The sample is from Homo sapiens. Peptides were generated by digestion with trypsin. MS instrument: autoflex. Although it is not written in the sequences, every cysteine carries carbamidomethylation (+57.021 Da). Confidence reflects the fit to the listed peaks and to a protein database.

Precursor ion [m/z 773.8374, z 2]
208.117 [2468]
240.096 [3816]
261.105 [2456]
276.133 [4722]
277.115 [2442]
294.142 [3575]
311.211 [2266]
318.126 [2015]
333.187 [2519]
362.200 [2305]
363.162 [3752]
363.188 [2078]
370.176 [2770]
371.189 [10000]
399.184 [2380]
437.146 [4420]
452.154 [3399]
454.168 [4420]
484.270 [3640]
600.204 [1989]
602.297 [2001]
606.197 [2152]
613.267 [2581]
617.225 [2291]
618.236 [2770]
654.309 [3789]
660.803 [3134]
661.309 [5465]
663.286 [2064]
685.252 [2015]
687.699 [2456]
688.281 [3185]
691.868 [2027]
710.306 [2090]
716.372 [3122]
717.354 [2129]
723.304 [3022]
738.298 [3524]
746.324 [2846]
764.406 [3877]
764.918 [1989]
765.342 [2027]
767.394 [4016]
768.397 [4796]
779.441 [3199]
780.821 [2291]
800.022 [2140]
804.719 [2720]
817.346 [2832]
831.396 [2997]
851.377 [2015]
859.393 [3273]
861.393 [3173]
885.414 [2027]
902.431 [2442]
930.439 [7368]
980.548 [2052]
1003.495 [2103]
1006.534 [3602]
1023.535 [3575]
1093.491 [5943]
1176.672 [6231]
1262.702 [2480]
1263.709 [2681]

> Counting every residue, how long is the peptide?
The peptide has 13 residues.

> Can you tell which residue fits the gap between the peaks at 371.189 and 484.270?
Between the peaks lies a gap of 113.081, matching leucine or isoleucine (L/I), for which the residue mass is 113.084.

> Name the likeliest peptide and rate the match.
{"IEQLCSGAAYCQF": "99%"}

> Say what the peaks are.
276.133	y2-H2O
277.115	y2-NH3
294.142	y2
363.162	internal GAAY
371.189	b3
437.146	y3-NH3
452.154	internal YCQ
454.168	y3
484.270	b4
600.204	y4-NH3
617.225	y4
688.281	y5
831.396	a8
859.393	b8
902.431	a9
930.439	b9
1093.491	b10

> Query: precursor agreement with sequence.
That is an error of +0.7 ppm, since the calculated m/z is 773.8369.

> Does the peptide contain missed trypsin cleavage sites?
There are none.

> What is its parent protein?
Microtubule-associated protein RP/EB family member 1 (MAPRE1, Q15691), residues 35 to 47; the same sequence is also encoded elsewhere (other genes: 1).